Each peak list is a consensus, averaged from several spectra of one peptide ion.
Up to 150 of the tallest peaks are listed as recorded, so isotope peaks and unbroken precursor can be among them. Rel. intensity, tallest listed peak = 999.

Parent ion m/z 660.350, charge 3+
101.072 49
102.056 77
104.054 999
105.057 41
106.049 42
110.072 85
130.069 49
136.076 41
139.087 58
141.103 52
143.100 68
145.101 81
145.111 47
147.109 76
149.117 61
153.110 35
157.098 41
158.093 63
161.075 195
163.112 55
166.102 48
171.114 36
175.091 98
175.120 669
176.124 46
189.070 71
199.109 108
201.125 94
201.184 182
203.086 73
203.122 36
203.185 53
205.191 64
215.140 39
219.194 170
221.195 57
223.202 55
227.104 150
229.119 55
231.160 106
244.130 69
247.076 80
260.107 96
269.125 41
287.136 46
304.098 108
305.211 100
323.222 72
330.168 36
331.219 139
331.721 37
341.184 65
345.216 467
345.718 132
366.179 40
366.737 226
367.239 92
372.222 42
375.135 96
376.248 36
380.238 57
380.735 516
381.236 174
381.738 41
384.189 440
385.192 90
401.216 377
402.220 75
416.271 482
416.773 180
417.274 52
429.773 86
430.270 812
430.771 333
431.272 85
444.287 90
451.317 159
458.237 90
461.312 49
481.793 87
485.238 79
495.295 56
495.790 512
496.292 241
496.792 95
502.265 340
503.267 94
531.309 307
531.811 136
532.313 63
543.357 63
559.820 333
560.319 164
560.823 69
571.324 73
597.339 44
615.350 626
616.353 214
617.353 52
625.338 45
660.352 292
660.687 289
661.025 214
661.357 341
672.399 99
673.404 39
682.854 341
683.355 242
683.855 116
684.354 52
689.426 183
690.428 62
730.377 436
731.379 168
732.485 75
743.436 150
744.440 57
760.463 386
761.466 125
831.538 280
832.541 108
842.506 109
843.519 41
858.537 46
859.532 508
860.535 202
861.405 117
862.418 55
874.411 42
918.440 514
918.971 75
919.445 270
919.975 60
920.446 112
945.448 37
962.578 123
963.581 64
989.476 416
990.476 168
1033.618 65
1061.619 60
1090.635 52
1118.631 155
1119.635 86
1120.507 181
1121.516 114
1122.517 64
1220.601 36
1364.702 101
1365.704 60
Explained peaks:
175.120	y1 +R
401.216	y3 +PE
502.265	y4 +T
615.350	y5 +I
730.377	y6 +D
918.440	y8 +GM
989.476	y9 +A
1120.507	y10 +M
461.312	b1 +[iTRAQ8plex]-R
231.160	b1++
689.426	b3 +VE
345.216	b3++
760.463	b4 +A
380.735	b4++
859.532	b5 +V
430.270	b5++
495.790	b6++ +M
1061.619	b7 +A
531.309	b7++
1118.631	b8 +G
559.820	b8++
625.338	b9++ +M
1364.702	b10 +D
682.854	b10++
158.093	y1-NH3
287.136	y2-NH3
384.189	y3-NH3
485.238	y4-NH3
597.339	y5-H2O
543.357	b2-NH3
672.399	b3-NH3
743.436	b4-NH3
372.222	b4-NH3++
842.506	b5-NH3
831.538	a5
1033.618	a7
1090.635	a8
660.352	p+++
161.075	int GM-CO
171.114	int AV
175.091	int MA-CO
189.070	int GM
199.109	int TP
201.125	int VE-CO
203.086	int MA
215.140	int IT
227.104	int PE
229.119	int VE
247.076	int MD
260.107	int MAG
304.098	int GMD
330.168	int DIT
375.135	int AGMD
102.056	immonium E
104.054	immonium M
305.211	intact tag
105.057	immonium M 13C
176.124	y1 13C
345.718	b3++ 13C
381.236	b4++ 13C
381.738	b4++ 13C2
385.192	y3-NH3 13C
402.220	y3 13C
430.771	b5++ 13C
431.272	b5++ 13C2
496.292	b6++ 13C
496.792	b6++ 13C2
503.267	y4 13C
531.811	b7++ 13C
532.313	b7++ 13C2
560.319	b8++ 13C
560.823	b8++ 13C2
616.353	y5 13C
617.353	y5 13C2
660.687	p+++ 13C
661.025	p+++ 13C2
661.357	p+++ 13C3
673.404	b3-NH3 13C
683.355	b10++ 13C
683.855	b10++ 13C2
684.354	b10++ 13C3
690.428	b3 13C
731.379	y6 13C
744.440	b4-NH3 13C
761.466	b4 13C
832.541	a5 13C
843.519	b5-NH3 13C
860.535	b5 13C
919.445	y8 13C
920.446	y8 13C2
990.476	y9 13C
1119.635	b8 13C
1121.516	y10 13C
1122.517	y10 13C2
1365.704	b10 13C
Top hit: [iTRAQ8plex]-RVEAVMAGMDITPER
Assignment confidence: near certain, 99%
Modifications: an iTRAQ 8-plex tag on the N-terminus
Chemical formula: C76[13C]7H143N24[15N]O26S2
Calculated mass: 1978.0283 Da
Cleavages seen: 12 of 14
Source protein: Putative ABC transporter arginine-binding protein 2 (artI, P30859)
Taxon: Escherichia coli

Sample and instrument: The sample originates from Escherichia coli. Fragmentation: HCD.